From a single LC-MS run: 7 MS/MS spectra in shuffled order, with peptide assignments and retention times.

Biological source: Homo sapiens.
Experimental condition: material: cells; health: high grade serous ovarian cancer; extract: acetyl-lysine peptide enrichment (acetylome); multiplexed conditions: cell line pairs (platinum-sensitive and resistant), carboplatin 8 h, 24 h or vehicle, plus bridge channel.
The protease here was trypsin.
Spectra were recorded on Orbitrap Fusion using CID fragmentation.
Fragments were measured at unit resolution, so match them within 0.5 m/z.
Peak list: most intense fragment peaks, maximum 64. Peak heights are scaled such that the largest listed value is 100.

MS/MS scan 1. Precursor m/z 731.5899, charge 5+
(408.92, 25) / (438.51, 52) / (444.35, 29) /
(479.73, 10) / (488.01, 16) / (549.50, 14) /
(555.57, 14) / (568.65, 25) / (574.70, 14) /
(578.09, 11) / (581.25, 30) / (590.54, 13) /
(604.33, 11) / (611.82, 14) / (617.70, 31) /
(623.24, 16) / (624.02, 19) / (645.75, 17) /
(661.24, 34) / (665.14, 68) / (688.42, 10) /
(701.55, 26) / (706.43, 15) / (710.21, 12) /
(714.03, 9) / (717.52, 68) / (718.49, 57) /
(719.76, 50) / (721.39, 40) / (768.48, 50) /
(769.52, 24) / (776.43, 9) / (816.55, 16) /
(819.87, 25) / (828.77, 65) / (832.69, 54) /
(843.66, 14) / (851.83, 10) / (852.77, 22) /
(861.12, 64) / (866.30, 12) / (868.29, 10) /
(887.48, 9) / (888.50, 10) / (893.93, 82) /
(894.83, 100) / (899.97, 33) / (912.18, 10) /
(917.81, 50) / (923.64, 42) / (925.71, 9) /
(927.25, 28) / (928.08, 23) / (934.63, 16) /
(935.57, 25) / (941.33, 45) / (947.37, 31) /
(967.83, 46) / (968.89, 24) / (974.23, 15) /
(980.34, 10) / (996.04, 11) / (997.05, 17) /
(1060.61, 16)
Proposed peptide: (tmt)-NIFLVAATLRPETMFGQTNC(cam)WVRPDMK(tmt) - almost certain, 99%
Identified fragments:
(408.92, 25) unknown / (438.51, 52) unknown / (444.35, 29) unknown /
(479.73, 10) unknown / (488.01, 16) y6++ / (549.50, 14) unknown /
(555.57, 14) unknown / (568.65, 25) unknown / (574.70, 14) unknown /
(578.09, 11) unknown / (581.25, 30) unknown / (590.54, 13) unknown /
(604.33, 11) b3+ / (611.82, 14) unknown / (617.70, 31) unknown /
(623.24, 16) unknown / (624.02, 19) unknown / (645.75, 17) unknown /
(661.24, 34) unknown / (665.14, 68) b10++ / (688.42, 10) unknown /
(701.55, 26) unknown / (706.43, 15) unknown / (710.21, 12) unknown /
(714.03, 9) unknown / (717.52, 68) b4+ / (718.49, 57) unknown /
(719.76, 50) unknown / (721.39, 40) unknown / (768.48, 50) y10++ /
(769.52, 24) unknown / (776.43, 9) unknown / (816.55, 16) b5+ /
(819.87, 25) unknown / (828.77, 65) b13++ / (832.69, 54) unknown /
(843.66, 14) unknown / (851.83, 10) unknown / (852.77, 22) unknown /
(861.12, 64) y12++ / (866.30, 12) unknown / (868.29, 10) unknown /
(887.48, 9) b6+ / (888.50, 10) unknown / (893.93, 82) b14++ /
(894.83, 100) unknown / (899.97, 33) unknown / (912.18, 10) unknown /
(917.81, 50) unknown / (923.64, 42) unknown / (925.71, 9) unknown /
(927.25, 28) unknown / (928.08, 23) unknown / (934.63, 16) y13++ /
(935.57, 25) unknown / (941.33, 45) unknown / (947.37, 31) unknown /
(967.83, 46) b15++ / (968.89, 24) unknown / (974.23, 15) unknown /
(980.34, 10) unknown / (996.04, 11) b16++ / (997.05, 17) unknown /
(1060.61, 16) unknown
RT (min): 166.1

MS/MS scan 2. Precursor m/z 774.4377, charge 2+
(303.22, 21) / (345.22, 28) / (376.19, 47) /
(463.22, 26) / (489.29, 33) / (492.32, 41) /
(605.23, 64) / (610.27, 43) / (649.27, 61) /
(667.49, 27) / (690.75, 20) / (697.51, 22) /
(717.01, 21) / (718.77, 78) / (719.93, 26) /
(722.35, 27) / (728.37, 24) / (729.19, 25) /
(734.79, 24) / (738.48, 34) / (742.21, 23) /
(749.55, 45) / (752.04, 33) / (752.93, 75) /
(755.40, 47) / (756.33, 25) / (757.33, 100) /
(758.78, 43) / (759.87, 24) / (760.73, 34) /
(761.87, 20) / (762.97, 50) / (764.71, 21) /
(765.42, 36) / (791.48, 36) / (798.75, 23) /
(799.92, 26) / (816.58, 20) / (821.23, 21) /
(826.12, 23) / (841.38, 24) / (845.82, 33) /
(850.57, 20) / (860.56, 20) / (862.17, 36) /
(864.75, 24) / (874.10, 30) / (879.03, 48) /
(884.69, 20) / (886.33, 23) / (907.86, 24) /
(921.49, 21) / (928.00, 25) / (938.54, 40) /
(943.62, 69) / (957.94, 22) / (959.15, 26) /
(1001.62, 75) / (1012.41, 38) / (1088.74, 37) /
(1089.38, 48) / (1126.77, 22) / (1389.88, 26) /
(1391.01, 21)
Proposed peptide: (tmt)-DFLWFFSK(tmt) - almost certain, 99%
Identified fragments:
(303.22, 21) unknown / (345.22, 28) b1+ / (376.19, 47) y1+ /
(463.22, 26) y2+ / (489.29, 33) unknown / (492.32, 41) b2+ /
(605.23, 64) b3+ / (610.27, 43) y3+ / (649.27, 61) unknown /
(667.49, 27) unknown / (690.75, 20) unknown / (697.51, 22) unknown /
(717.01, 21) unknown / (718.77, 78) unknown / (719.93, 26) unknown /
(722.35, 27) unknown / (728.37, 24) unknown / (729.19, 25) unknown /
(734.79, 24) unknown / (738.48, 34) unknown / (742.21, 23) unknown /
(749.55, 45) unknown / (752.04, 33) unknown / (752.93, 75) unknown /
(755.40, 47) unknown / (756.33, 25) unknown / (757.33, 100) y4+ /
(758.78, 43) unknown / (759.87, 24) unknown / (760.73, 34) unknown /
(761.87, 20) unknown / (762.97, 50) unknown / (764.71, 21) unknown /
(765.42, 36) prec-H2O++ / (791.48, 36) b4+ / (798.75, 23) unknown /
(799.92, 26) unknown / (816.58, 20) unknown / (821.23, 21) unknown /
(826.12, 23) unknown / (841.38, 24) unknown / (845.82, 33) unknown /
(850.57, 20) unknown / (860.56, 20) unknown / (862.17, 36) unknown /
(864.75, 24) unknown / (874.10, 30) unknown / (879.03, 48) unknown /
(884.69, 20) unknown / (886.33, 23) unknown / (907.86, 24) unknown /
(921.49, 21) unknown / (928.00, 25) unknown / (938.54, 40) b5+ /
(943.62, 69) y5+ / (957.94, 22) unknown / (959.15, 26) unknown /
(1001.62, 75) unknown / (1012.41, 38) unknown / (1088.74, 37) unknown /
(1089.38, 48) unknown / (1126.77, 22) unknown / (1389.88, 26) unknown /
(1391.01, 21) unknown
RT (min): 165.8

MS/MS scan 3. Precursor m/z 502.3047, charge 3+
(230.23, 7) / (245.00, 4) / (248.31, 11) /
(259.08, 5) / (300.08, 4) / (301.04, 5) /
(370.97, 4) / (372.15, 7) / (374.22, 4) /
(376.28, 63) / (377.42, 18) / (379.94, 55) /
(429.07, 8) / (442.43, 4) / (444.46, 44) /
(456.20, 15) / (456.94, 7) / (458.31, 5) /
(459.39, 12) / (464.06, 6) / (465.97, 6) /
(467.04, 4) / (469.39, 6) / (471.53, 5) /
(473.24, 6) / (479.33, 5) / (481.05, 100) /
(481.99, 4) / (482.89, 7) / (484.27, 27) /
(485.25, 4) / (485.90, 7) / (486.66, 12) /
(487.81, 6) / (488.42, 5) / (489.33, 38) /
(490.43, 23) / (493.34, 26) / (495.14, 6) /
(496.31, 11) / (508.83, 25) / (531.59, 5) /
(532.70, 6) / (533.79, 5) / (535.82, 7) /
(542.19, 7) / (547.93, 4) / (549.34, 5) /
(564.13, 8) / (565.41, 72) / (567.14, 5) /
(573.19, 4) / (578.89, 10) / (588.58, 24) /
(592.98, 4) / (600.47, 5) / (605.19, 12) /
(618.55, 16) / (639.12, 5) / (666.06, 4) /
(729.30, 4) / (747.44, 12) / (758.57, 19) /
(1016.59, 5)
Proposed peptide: (tmt)-TSAVK(ac)EELK(tmt) - almost certain, 99%
Identified fragments:
(230.23, 7) unknown / (245.00, 4) unknown / (248.31, 11) unknown /
(259.08, 5) unknown / (300.08, 4) unknown / (301.04, 5) unknown /
(370.97, 4) unknown / (372.15, 7) unknown / (374.22, 4) y4++ /
(376.28, 63) y1+ / (377.42, 18) y1+ isotope / (379.94, 55) b5++ /
(429.07, 8) unknown / (442.43, 4) unknown / (444.46, 44) b6++ /
(456.20, 15) unknown / (456.94, 7) unknown / (458.31, 5) unknown /
(459.39, 12) y5++ / (464.06, 6) unknown / (465.97, 6) unknown /
(467.04, 4) unknown / (469.39, 6) unknown / (471.53, 5) unknown /
(473.24, 6) unknown / (479.33, 5) unknown / (481.05, 100) unknown /
(481.99, 4) unknown / (482.89, 7) unknown / (484.27, 27) unknown /
(485.25, 4) unknown / (485.90, 7) unknown / (486.66, 12) unknown /
(487.81, 6) unknown / (488.42, 5) unknown / (489.33, 38) y2+ or b3+ /
(490.43, 23) unknown / (493.34, 26) unknown / (495.14, 6) unknown /
(496.31, 11) prec-H2O+++ / (508.83, 25) b7++ or y6++ / (531.59, 5) unknown /
(532.70, 6) unknown / (533.79, 5) unknown / (535.82, 7) unknown /
(542.19, 7) unknown / (547.93, 4) unknown / (549.34, 5) unknown /
(564.13, 8) unknown / (565.41, 72) b8++ / (567.14, 5) unknown /
(573.19, 4) unknown / (578.89, 10) y8-H2O++ / (588.58, 24) unknown /
(592.98, 4) unknown / (600.47, 5) y3-H2O+ / (605.19, 12) unknown /
(618.55, 16) y3+ / (639.12, 5) unknown / (666.06, 4) unknown /
(729.30, 4) unknown / (747.44, 12) y4+ / (758.57, 19) b5+ /
(1016.59, 5) unknown
RT (min): 55.3

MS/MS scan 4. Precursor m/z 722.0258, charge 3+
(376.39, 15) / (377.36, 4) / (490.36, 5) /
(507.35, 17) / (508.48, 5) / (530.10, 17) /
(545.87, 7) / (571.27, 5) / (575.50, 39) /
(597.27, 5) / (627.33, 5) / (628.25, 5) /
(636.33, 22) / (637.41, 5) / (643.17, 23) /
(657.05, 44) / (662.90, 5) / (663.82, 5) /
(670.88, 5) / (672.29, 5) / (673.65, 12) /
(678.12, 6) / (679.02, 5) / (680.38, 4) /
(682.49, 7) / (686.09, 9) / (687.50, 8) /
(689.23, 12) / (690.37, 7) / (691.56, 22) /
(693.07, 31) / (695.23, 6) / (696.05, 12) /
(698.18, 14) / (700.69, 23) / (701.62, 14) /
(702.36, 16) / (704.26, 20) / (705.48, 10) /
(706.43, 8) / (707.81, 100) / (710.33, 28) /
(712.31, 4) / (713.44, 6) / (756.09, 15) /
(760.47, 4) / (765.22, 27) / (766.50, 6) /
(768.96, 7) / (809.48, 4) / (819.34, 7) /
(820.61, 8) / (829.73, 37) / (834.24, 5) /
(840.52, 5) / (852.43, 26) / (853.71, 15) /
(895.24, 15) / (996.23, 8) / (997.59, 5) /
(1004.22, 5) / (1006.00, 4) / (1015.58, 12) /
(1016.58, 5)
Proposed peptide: (tmt)-FGHTFC(cam)K(ac)YSEEMK(tmt) - almost certain, 99%
Identified fragments:
(376.39, 15) y1+ / (377.36, 4) unknown / (490.36, 5) unknown /
(507.35, 17) y2+ / (508.48, 5) unknown / (530.10, 17) unknown /
(545.87, 7) unknown / (571.27, 5) b3+ / (575.50, 39) b7++ /
(597.27, 5) unknown / (627.33, 5) unknown / (628.25, 5) unknown /
(636.33, 22) y3+ / (637.41, 5) y3+ isotope / (643.17, 23) unknown /
(657.05, 44) b8++ / (662.90, 5) unknown / (663.82, 5) unknown /
(670.88, 5) unknown / (672.29, 5) b4+ / (673.65, 12) y8++ /
(678.12, 6) unknown / (679.02, 5) unknown / (680.38, 4) unknown /
(682.49, 7) unknown / (686.09, 9) unknown / (687.50, 8) unknown /
(689.23, 12) unknown / (690.37, 7) unknown / (691.56, 22) b9-H2O++ /
(693.07, 31) unknown / (695.23, 6) unknown / (696.05, 12) unknown /
(698.18, 14) unknown / (700.69, 23) b9++ / (701.62, 14) unknown /
(702.36, 16) unknown / (704.26, 20) unknown / (705.48, 10) unknown /
(706.43, 8) unknown / (707.81, 100) unknown / (710.33, 28) unknown /
(712.31, 4) unknown / (713.44, 6) unknown / (756.09, 15) b10-H2O++ /
(760.47, 4) unknown / (765.22, 27) b10++ or y4+ / (766.50, 6) unknown /
(768.96, 7) unknown / (809.48, 4) unknown / (819.34, 7) b5+ /
(820.61, 8) b11-H2O++ / (829.73, 37) b11++ / (834.24, 5) unknown /
(840.52, 5) unknown / (852.43, 26) y5+ / (853.71, 15) unknown /
(895.24, 15) b12++ / (996.23, 8) unknown / (997.59, 5) unknown /
(1004.22, 5) unknown / (1006.00, 4) unknown / (1015.58, 12) y6+ /
(1016.58, 5) y6+ isotope
RT (min): 70.3

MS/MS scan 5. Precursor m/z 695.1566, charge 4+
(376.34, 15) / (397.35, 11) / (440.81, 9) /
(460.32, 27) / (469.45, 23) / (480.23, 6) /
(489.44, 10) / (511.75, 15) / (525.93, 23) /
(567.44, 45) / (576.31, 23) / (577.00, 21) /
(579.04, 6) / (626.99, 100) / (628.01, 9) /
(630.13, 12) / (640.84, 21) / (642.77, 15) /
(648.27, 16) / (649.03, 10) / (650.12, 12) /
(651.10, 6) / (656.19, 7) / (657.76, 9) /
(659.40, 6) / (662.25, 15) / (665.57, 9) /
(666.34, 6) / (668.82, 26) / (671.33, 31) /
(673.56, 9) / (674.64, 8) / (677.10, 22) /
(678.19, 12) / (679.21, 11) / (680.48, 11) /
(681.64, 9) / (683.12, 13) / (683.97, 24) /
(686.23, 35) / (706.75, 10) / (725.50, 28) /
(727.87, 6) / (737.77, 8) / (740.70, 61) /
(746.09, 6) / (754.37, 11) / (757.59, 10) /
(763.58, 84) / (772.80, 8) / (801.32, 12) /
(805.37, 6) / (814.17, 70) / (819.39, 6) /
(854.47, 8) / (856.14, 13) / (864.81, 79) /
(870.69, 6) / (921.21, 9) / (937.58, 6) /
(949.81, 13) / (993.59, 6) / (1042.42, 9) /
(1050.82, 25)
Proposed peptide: (tmt)-IHVVDSGLTFNLPYPLILRPQR - almost certain, 99%
Identified fragments:
(376.34, 15) unknown / (397.35, 11) b5++ / (440.81, 9) b6++ /
(460.32, 27) unknown / (469.45, 23) b7++ / (480.23, 6) b2+ /
(489.44, 10) unknown / (511.75, 15) unknown / (525.93, 23) b8++ /
(567.44, 45) unknown / (576.31, 23) b9++ / (577.00, 21) unknown /
(579.04, 6) unknown / (626.99, 100) y10++ / (628.01, 9) unknown /
(630.13, 12) unknown / (640.84, 21) unknown / (642.77, 15) unknown /
(648.27, 16) unknown / (649.03, 10) unknown / (650.12, 12) b10++ /
(651.10, 6) unknown / (656.19, 7) unknown / (657.76, 9) unknown /
(659.40, 6) unknown / (662.25, 15) unknown / (665.57, 9) unknown /
(666.34, 6) unknown / (668.82, 26) unknown / (671.33, 31) unknown /
(673.56, 9) unknown / (674.64, 8) unknown / (677.10, 22) unknown /
(678.19, 12) unknown / (679.21, 11) unknown / (680.48, 11) unknown /
(681.64, 9) unknown / (683.12, 13) unknown / (683.97, 24) unknown /
(686.23, 35) unknown / (706.75, 10) b11++ / (725.50, 28) unknown /
(727.87, 6) unknown / (737.77, 8) unknown / (740.70, 61) y12++ /
(746.09, 6) unknown / (754.37, 11) unknown / (757.59, 10) unknown /
(763.58, 84) b12++ / (772.80, 8) unknown / (801.32, 12) unknown /
(805.37, 6) unknown / (814.17, 70) y13++ / (819.39, 6) unknown /
(854.47, 8) unknown / (856.14, 13) unknown / (864.81, 79) y14++ /
(870.69, 6) unknown / (921.21, 9) y15++ / (937.58, 6) b7+ /
(949.81, 13) y16++ / (993.59, 6) unknown / (1042.42, 9) unknown /
(1050.82, 25) y18++
RT (min): 146.2

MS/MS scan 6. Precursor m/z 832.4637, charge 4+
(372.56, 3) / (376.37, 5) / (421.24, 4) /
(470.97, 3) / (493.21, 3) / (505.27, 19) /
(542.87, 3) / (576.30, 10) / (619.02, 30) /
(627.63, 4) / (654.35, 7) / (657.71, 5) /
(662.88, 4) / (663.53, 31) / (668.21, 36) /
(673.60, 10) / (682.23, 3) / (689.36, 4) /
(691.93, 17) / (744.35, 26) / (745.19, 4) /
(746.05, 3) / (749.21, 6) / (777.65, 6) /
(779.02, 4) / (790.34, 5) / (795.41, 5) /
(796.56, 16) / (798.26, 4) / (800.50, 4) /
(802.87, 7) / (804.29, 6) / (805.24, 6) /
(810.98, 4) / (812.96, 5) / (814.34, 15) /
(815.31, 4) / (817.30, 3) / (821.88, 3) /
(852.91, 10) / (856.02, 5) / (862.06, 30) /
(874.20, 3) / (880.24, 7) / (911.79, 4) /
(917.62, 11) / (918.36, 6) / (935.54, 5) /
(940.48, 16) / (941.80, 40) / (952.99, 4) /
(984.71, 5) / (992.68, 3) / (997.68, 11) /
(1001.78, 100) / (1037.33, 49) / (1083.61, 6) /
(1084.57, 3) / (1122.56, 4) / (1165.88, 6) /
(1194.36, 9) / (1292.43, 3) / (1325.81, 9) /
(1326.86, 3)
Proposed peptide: (tmt)-SGVAEAPVGSK(ac)APSIDGK(tmt)EELDLAEK(tmt) - almost certain, 99%
Identified fragments:
(372.56, 3) unknown / (376.37, 5) y1+ / (421.24, 4) unknown /
(470.97, 3) unknown / (493.21, 3) unknown / (505.27, 19) y2+ /
(542.87, 3) unknown / (576.30, 10) y3+ / (619.02, 30) b11-H2O++ /
(627.63, 4) unknown / (654.35, 7) unknown / (657.71, 5) unknown /
(662.88, 4) unknown / (663.53, 31) b12++ / (668.21, 36) y14+++ /
(673.60, 10) unknown / (682.23, 3) unknown / (689.36, 4) y4+ /
(691.93, 17) y15+++ / (744.35, 26) b6+ / (745.19, 4) b6+ isotope /
(746.05, 3) unknown / (749.21, 6) unknown / (777.65, 6) unknown /
(779.02, 4) unknown / (790.34, 5) unknown / (795.41, 5) unknown /
(796.56, 16) y18+++ / (798.26, 4) unknown / (800.50, 4) unknown /
(802.87, 7) unknown / (804.29, 6) unknown / (805.24, 6) unknown /
(810.98, 4) unknown / (812.96, 5) unknown / (814.34, 15) unknown /
(815.31, 4) unknown / (817.30, 3) unknown / (821.88, 3) unknown /
(852.91, 10) y11++ / (856.02, 5) unknown / (862.06, 30) y20+++ /
(874.20, 3) unknown / (880.24, 7) unknown / (911.79, 4) unknown /
(917.62, 11) y6+ / (918.36, 6) unknown / (935.54, 5) unknown /
(940.48, 16) b8+ / (941.80, 40) b24+++ / (952.99, 4) y13++ /
(984.71, 5) unknown / (992.68, 3) unknown / (997.68, 11) b9+ /
(1001.78, 100) y14++ / (1037.33, 49) y15++ / (1083.61, 6) unknown /
(1084.57, 3) unknown / (1122.56, 4) unknown / (1165.88, 6) y17++ /
(1194.36, 9) y18++ / (1292.43, 3) y20++ / (1325.81, 9) b12+ /
(1326.86, 3) b12+ isotope
RT (min): 92.6

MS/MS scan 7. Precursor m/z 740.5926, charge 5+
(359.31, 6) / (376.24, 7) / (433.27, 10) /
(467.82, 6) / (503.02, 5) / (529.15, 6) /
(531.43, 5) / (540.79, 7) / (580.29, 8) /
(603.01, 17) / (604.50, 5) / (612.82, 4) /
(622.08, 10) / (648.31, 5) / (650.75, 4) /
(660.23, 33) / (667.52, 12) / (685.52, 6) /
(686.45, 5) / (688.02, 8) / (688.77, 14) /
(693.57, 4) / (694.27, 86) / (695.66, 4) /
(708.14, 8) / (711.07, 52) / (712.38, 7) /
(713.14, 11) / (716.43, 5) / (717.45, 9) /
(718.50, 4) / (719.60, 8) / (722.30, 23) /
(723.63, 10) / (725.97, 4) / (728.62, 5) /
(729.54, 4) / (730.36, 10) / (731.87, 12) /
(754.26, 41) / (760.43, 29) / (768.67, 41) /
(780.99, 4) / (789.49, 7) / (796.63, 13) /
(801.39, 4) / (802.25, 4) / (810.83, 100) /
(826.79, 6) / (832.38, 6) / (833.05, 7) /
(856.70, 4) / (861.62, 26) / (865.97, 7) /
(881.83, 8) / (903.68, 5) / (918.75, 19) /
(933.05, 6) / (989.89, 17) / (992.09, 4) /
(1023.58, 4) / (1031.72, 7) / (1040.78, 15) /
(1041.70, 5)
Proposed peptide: (tmt)-QVFGQTTIHQHIPFNWDSEFVQLHFGK(tmt) - almost certain, 99%
Identified fragments:
(359.31, 6) unknown / (376.24, 7) y1+ / (433.27, 10) y2+ /
(467.82, 6) unknown / (503.02, 5) unknown / (529.15, 6) unknown /
(531.43, 5) unknown / (540.79, 7) unknown / (580.29, 8) y3+ /
(603.01, 17) y8++ / (604.50, 5) b3+ / (612.82, 4) unknown /
(622.08, 10) unknown / (648.31, 5) unknown / (650.75, 4) unknown /
(660.23, 33) b15+++ / (667.52, 12) y9++ / (685.52, 6) unknown /
(686.45, 5) unknown / (688.02, 8) unknown / (688.77, 14) unknown /
(693.57, 4) unknown / (694.27, 86) y15+++ / (695.66, 4) unknown /
(708.14, 8) unknown / (711.07, 52) y10++ / (712.38, 7) unknown /
(713.14, 11) unknown / (716.43, 5) unknown / (717.45, 9) y4+ /
(718.50, 4) y4+ isotope / (719.60, 8) unknown / (722.30, 23) b16+++ /
(723.63, 10) unknown / (725.97, 4) unknown / (728.62, 5) unknown /
(729.54, 4) unknown / (730.36, 10) unknown / (731.87, 12) y16+++ /
(754.26, 41) b11++ / (760.43, 29) b17+++ / (768.67, 41) y11++ /
(780.99, 4) unknown / (789.49, 7) b5+ / (796.63, 13) unknown /
(801.39, 4) unknown / (802.25, 4) unknown / (810.83, 100) b12++ /
(826.79, 6) unknown / (832.38, 6) unknown / (833.05, 7) unknown /
(856.70, 4) unknown / (861.62, 26) y12++ / (865.97, 7) unknown /
(881.83, 8) unknown / (903.68, 5) unknown / (918.75, 19) y13++ /
(933.05, 6) unknown / (989.89, 17) b15++ / (992.09, 4) y14++ /
(1023.58, 4) unknown / (1031.72, 7) unknown / (1040.78, 15) y15++ or b24+++ /
(1041.70, 5) unknown
RT (min): 130.7